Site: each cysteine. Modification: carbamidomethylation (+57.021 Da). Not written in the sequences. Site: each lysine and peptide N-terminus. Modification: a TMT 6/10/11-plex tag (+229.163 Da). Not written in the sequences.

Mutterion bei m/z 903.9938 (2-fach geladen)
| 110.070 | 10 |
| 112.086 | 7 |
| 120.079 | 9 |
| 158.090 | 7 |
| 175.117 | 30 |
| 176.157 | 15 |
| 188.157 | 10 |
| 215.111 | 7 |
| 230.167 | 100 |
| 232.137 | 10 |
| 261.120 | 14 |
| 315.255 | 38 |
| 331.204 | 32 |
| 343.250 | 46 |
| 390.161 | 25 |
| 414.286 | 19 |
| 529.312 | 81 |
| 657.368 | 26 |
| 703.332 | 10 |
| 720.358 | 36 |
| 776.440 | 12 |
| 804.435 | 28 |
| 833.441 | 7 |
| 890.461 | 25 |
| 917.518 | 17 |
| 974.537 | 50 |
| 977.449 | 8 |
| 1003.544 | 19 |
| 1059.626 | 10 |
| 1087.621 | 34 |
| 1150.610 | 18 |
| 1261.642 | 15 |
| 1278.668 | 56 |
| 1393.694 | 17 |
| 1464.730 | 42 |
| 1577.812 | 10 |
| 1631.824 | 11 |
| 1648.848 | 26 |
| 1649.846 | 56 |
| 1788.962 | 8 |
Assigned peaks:
- 175.117: y1
- 232.137: y2
- 331.204: y3
- 720.358: y6
- 833.441: y7
- 890.461: y8
- 1003.544: y9
- 1150.610: y10
- 1278.668: y11
- 1393.694: y12
- 1464.730: y13
- 343.250: b1
- 414.286: b2
- 529.312: b3
- 657.368: b4
- 804.435: b5
- 917.518: b6
- 974.537: b7
- 1087.621: b8
- 158.090: y1-NH3
- 215.111: y2-NH3
- 703.332: y6-NH3
- 1261.642: y11-NH3
- 315.255: a1
- 776.440: a5
- 1059.626: a8
- 261.120: PY internal
- 390.161: PYE internal
- 112.086: Imm-R-NH3
- 120.079: Imm-F
- 230.167: cleaved tag
Peptide: IADQFLGLPYEVGR
Confidence: high, 99%
Modified residues: only the fixed ones | Molecular formula: C81[13C]4H132N19[15N]O23 | Mass error: -8.2 ppm | Intensity explained: 85% | Bonds covered: 11 of 13 | Protein: SWIRM domain-containing protein (NEMVEDRAFT_v1g105193, A7S5A0) | Neutral mass: 1805.973 Da | Order not shown by the fragments: P9-E11

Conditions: Organism of origin: Nematostella vectensis. Sample conditions: material: decellularized mesoglea (extracellular matrix). For digestion, trypsin was used. Acquisition was done on Q Exactive.